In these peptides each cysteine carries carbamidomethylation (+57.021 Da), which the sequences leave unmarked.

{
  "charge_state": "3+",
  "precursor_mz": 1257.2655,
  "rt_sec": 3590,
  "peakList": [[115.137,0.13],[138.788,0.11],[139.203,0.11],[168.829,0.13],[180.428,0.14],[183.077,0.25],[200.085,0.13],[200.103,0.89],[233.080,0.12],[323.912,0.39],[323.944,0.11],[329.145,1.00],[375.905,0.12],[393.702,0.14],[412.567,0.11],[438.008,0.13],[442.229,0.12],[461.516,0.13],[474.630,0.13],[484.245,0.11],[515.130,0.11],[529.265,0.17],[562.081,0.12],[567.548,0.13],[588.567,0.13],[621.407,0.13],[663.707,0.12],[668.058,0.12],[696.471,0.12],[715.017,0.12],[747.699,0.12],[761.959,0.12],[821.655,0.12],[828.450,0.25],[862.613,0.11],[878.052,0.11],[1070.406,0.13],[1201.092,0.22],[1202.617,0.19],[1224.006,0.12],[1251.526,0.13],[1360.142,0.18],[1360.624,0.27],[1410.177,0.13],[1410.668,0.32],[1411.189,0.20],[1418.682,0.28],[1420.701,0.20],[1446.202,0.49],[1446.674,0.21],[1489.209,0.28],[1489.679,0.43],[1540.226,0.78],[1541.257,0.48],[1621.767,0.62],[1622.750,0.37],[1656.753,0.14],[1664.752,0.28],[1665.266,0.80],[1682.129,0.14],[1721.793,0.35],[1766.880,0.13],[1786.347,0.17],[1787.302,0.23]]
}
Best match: AQELSYTSATTTDQHGLAEFSIDTTCISGSSLHIK
Est. probability: 90%
Protein match: Murinoglobulin-1 (Mug1, P28665) | Location: 378-412 | Protein's organism: Mus musculus | Order not fixed by the main ion series: A1-Q2, Y6-T7, S8-A9, T10-D13, Q14-I22, D23-T24, T25-I27, S28-K35
What each peak is: y8 (828.450), y11 (1202.617), y13 (1418.682), y22^2 (1201.092), y26^2 (1410.177), y28^2 (1489.209), b2 (200.103), b3 (329.145), b4 (442.229), b5 (529.265), b2-NH3 (183.077), y26^2 isotope (1410.668)

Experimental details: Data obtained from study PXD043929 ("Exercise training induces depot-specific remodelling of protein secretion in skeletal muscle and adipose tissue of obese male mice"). The biological source of the sample is Mus musculus. Sample conditions: material: visceral (epididymal) adipose tissue explant secretome; treatment: exercise training; health: obese; medium: EX-CELL 325 PF CHO serum-free medium. Proteolysis was carried out with trypsin.